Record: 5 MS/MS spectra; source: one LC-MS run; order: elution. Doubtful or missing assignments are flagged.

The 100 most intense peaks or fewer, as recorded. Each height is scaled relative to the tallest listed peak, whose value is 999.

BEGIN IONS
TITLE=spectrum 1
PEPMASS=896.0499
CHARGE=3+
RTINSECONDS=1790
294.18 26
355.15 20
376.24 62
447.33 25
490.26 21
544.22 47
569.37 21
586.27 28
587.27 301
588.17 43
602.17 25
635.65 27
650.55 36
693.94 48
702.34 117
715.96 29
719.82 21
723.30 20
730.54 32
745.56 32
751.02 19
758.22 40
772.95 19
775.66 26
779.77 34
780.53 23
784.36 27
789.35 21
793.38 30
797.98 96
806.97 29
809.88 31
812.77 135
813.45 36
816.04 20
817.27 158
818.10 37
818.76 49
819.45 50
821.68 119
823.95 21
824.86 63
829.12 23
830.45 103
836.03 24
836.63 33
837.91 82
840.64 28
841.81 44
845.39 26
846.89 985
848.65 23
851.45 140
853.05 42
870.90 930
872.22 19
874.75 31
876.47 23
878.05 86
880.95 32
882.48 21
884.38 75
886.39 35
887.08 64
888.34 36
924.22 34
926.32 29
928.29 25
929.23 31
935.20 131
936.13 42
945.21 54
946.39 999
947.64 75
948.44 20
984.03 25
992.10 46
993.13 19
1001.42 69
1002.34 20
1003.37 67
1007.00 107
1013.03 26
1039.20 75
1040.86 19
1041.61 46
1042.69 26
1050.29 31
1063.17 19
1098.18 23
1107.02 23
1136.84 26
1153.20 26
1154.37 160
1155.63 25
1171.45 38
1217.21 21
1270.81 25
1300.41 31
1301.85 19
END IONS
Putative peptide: (tmt)-NEENTEPGAESS(ph)EN(deam)ADDPNK(tmt)
Posterior probability: 90%
Peak assignments: 376.24 -> y1 | 490.26 -> y2 | 587.27 -> y3 | 588.17 -> y3 13C | 602.17 -> b3 | 702.34 -> y4 | 758.22 -> y11(2+) | 817.27 -> b5 or y5 | 870.90 -> y14(2+) | 888.34 -> y6 | 928.29 -> b6-H2O | 935.20 -> y15(2+) or b15(2+) | 946.39 -> b6 | 1003.37 -> y7 | 1154.37 -> b9-NH3 | 1171.45 -> b9 | 1300.41 -> b10

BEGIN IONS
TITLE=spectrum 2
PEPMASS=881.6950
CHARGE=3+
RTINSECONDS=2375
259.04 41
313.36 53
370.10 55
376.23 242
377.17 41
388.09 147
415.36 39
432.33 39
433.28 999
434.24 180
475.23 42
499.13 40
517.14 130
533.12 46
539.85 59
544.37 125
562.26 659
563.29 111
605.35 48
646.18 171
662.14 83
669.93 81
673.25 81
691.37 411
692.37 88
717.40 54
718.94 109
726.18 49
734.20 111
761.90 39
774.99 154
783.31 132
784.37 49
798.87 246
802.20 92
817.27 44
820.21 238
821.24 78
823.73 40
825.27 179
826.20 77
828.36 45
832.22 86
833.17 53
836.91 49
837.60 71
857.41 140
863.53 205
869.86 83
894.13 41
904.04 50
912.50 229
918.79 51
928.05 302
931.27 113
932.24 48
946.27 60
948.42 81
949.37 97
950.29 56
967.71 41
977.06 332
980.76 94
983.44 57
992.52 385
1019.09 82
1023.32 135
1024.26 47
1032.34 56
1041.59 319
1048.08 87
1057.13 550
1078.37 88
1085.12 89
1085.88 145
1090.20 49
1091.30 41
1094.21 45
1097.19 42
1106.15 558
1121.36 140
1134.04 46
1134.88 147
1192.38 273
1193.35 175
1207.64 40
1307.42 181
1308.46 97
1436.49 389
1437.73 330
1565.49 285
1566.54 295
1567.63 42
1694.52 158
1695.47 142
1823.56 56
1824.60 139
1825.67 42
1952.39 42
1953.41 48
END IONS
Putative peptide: (tmt)-STDEYS(ph)EADEEEEEEEGK(tmt)
Posterior probability: 90%
Not ruled out: (tmt)-S(ph)TDEYSEADEEEEEEEGK(tmt) (prob. 5%)
These differ only in where the modification sits.
Peak assignments (best match): 376.23 -> y1 | 377.17 -> y1 13C | 433.28 -> y2 | 434.24 -> y2 13C | 475.23 -> y6(2+) | 533.12 -> b3 | 539.85 -> y7(2+) | 562.26 -> y3 | 563.29 -> y3 13C | 605.35 -> b9-H3PO4(2+) | 662.14 -> b4 | 669.93 -> b10-H3PO4(2+) | 673.25 -> y4-H2O | 691.37 -> y4 | 692.37 -> y4 13C | 717.40 -> y10-H2O(2+) | 718.94 -> b10(2+) | 726.18 -> y10(2+) | 734.20 -> b11-H3PO4(2+) | 761.90 -> y11(2+) | 783.31 -> b11(2+) | 798.87 -> b12-H3PO4(2+) | 817.27 -> y12-H2O(2+) | 825.27 -> b5 | 863.53 -> b13-H3PO4(2+) | 912.50 -> b13(2+) | 928.05 -> b14-H3PO4(2+) | 949.37 -> y6 | 950.29 -> y6 13C | 967.71 -> b14-H2O(2+) | 977.06 -> b14(2+) | 992.52 -> b15-H3PO4(2+) | 1023.32 -> b7-H3PO4 | 1024.26 -> b7-H3PO4 13C | 1032.34 -> b15-H2O(2+) | 1041.59 -> b15(2+) | 1057.13 -> b16-H3PO4(2+) | 1078.37 -> y7 | 1085.88 -> b17-H3PO4(2+) | 1106.15 -> b16(2+) | 1121.36 -> b7 | 1134.88 -> b17(2+) | 1192.38 -> b8 | 1193.35 -> b8 13C | 1307.42 -> b9 | 1308.46 -> b9 13C | 1436.49 -> b10 | 1565.49 -> b11 | 1566.54 -> b11 13C | 1694.52 -> b12 | 1695.47 -> b12 13C | 1823.56 -> b13

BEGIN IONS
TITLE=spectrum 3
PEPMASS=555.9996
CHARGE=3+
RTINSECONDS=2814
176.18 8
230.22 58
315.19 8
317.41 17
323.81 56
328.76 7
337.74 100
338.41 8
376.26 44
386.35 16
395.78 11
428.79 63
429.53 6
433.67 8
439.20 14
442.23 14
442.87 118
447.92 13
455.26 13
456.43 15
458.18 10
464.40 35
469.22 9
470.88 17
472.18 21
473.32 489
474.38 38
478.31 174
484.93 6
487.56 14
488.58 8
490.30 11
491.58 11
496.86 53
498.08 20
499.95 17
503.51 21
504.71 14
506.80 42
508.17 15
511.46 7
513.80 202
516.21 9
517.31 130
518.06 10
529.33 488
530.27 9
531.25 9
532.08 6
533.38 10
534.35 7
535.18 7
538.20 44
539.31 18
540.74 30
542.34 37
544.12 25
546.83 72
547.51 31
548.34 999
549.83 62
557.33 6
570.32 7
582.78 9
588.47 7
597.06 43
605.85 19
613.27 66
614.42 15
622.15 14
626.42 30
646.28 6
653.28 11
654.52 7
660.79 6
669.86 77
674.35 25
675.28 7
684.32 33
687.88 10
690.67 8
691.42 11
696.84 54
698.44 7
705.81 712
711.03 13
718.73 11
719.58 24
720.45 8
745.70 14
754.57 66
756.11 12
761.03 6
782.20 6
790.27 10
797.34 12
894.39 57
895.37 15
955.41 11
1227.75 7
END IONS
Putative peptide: (tmt)-SK(tmt)PLAAS(ph)PK(tmt)
Posterior probability: 99%
Peak assignments: 337.74 -> b2(2+) | 376.26 -> y1 | 442.87 -> b4(2+) | 473.32 -> y2 | 474.38 -> y2 13C | 478.31 -> b5(2+) | 496.86 -> y7(2+) | 513.80 -> b6(2+) | 542.34 -> y3-H3PO4 | 548.34 -> b7-H3PO4(2+) | 597.06 -> b8-H3PO4(2+) | 613.27 -> y4-H3PO4 | 614.42 -> y4-H3PO4 13C | 626.42 -> y8-H3PO4(2+) | 674.35 -> b2 | 675.28 -> b2 13C | 684.32 -> y5-H3PO4 | 754.57 -> b3-NH3

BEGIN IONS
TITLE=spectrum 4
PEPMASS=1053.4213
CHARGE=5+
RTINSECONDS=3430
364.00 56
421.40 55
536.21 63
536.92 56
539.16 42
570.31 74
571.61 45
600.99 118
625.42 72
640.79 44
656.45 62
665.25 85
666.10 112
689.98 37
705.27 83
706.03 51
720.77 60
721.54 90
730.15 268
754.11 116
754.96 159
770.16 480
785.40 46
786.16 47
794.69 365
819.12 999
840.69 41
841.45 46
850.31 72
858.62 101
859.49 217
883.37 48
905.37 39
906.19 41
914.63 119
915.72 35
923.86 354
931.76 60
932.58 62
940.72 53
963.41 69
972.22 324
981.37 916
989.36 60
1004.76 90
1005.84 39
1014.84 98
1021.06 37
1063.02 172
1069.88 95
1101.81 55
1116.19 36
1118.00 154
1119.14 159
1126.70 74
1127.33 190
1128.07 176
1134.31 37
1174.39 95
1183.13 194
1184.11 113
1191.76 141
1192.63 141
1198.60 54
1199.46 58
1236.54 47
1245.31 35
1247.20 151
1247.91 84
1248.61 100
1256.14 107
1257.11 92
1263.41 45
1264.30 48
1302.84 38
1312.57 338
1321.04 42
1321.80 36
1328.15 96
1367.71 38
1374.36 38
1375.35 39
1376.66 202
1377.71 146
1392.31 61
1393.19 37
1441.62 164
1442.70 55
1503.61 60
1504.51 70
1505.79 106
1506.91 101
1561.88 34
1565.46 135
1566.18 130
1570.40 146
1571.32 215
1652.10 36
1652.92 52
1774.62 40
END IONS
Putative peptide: (tmt)-S(ph)AAGS(ph)EK(tmt)EEEPEDEEEEEEEEEYDEEEEEEDDDRPPK(tmt) isolated at M+1
Posterior probability: 99%
Peak assignments: 421.40 -> y5(2+) | 539.16 -> b3 | 570.31 -> y3 | 600.99 -> y8(2+) | 625.42 -> b7(2+) | 640.79 -> b8-H3PO4(2+) | 665.25 -> b5-H3PO4 or y9(2+) | 689.98 -> b8(2+) | 705.27 -> b9-H3PO4(2+) | 730.15 -> y10(2+) | 770.16 -> b10-H3PO4(2+) | 794.69 -> y11(2+) | 819.12 -> b10(2+) | 841.45 -> y5 | 923.86 -> y20(3+) or y13(2+) | 940.72 -> b13-H3PO4(2+) | 981.37 -> y14(2+) | 1069.88 -> b15-H3PO4(2+) | 1183.13 -> b16(2+) | 1191.76 -> y17(2+) | 1198.60 -> b17-H3PO4(2+) | 1247.91 -> b17(2+) or y18-NH3(2+) | 1256.14 -> y18(2+) | 1376.66 -> b19(2+) | 1392.31 -> b20-H3PO4(2+) | 1505.79 -> b21(2+) | 1570.40 -> b22(2+)

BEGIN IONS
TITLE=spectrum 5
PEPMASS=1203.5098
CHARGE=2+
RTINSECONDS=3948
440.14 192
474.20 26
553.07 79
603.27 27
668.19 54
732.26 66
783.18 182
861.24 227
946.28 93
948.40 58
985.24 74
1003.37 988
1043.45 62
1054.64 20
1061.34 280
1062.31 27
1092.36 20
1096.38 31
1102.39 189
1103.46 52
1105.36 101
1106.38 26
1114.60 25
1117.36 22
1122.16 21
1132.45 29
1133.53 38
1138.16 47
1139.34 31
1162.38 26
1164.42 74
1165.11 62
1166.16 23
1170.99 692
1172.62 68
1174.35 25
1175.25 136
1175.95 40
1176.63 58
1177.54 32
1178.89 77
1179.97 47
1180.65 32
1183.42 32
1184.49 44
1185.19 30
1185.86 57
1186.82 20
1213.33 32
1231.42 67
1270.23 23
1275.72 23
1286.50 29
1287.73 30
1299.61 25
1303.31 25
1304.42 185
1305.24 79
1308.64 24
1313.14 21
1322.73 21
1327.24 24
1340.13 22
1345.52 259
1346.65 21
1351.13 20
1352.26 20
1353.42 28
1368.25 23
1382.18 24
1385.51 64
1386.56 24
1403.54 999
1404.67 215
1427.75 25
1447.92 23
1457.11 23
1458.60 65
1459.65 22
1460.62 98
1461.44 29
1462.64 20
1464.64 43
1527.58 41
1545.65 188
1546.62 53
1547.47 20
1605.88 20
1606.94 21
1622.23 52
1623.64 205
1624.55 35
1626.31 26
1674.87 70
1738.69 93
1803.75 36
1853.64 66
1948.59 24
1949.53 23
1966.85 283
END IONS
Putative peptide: (tmt)-EDEEESLNEVGYDDIGGC(triox)R
Posterior probability: 80%
Not ruled out: other (prob. 20%)
Peak assignments: 440.14 -> y4 | 474.20 -> b2 | 553.07 -> y5 | 603.27 -> b3 | 668.19 -> y6 | 732.26 -> b4 | 783.18 -> y7 | 861.24 -> b5 | 946.28 -> y8 | 948.40 -> b6 | 985.24 -> y9-H2O | 1003.37 -> y9 | 1043.45 -> b7-H2O | 1061.34 -> b7 | 1062.31 -> b7 13C | 1102.39 -> y10 | 1103.46 -> y10 13C | 1175.25 -> b8 | 1213.33 -> y11-H2O | 1231.42 -> y11 | 1286.50 -> b9-H2O | 1304.42 -> b9 | 1305.24 -> b9 13C | 1345.52 -> y12 | 1346.65 -> y12 13C | 1385.51 -> b10-H2O | 1403.54 -> b10 | 1404.67 -> b10 13C | 1458.60 -> y13 | 1459.65 -> y13 13C | 1460.62 -> b11 | 1461.44 -> b11 13C | 1527.58 -> y14-H2O | 1545.65 -> y14 | 1546.62 -> y14 13C | 1623.64 -> b12 | 1624.55 -> b12 13C | 1738.69 -> b13 | 1803.75 -> y16 | 1853.64 -> b14 | 1966.85 -> b15

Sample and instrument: Sample source (organism): Homo sapiens. The protein sample was treated with trypsin for digestion. Instrument = Orbitrap Fusion Lumos; fragmentation = CID. Fragment masses are of low resolution, good to about 0.5 m/z.